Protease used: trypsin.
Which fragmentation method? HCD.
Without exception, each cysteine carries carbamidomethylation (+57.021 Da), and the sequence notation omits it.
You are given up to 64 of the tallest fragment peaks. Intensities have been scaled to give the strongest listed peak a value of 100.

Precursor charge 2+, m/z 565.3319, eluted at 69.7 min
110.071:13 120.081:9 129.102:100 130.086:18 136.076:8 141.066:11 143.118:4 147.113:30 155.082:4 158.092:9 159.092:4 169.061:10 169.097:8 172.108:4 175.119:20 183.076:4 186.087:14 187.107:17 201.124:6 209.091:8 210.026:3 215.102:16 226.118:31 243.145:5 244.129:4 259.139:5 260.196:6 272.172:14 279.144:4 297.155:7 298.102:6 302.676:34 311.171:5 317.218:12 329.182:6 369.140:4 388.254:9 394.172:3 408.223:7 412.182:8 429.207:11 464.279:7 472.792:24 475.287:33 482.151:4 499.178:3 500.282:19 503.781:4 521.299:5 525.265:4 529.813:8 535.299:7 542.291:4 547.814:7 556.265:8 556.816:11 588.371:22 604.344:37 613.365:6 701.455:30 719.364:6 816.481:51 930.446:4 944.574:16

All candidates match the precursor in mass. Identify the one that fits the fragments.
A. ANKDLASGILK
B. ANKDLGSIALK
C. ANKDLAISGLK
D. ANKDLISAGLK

D, which is ANKDLISAGLK. Number of matched b and y ions: 11 for A, 11 for B, 12 for C and 14 for D.

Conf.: confident, 99%
Assigned peaks:
129.10 → y1-H2O
130.09 → y1-NH3
147.11 → y1
158.09 → a2
169.06 → b2-NH3
186.09 → b2
201.12 → internal-IS
243.15 → internal-NK
244.13 → internal-KD
260.20 → y2
297.16 → b3-NH3
317.22 → y3
329.18 → internal-ISAG
388.25 → y4
412.18 → b4-NH3
429.21 → b4
464.28 → y9-NH3++
472.79 → y9++
475.29 → y5
521.30 → y10-NH3++
525.27 → b5-NH3
529.81 → y10++
542.29 → b5
556.82 → precursor-NH3++
588.37 → y6
701.46 → y7
816.48 → y8
944.57 → y9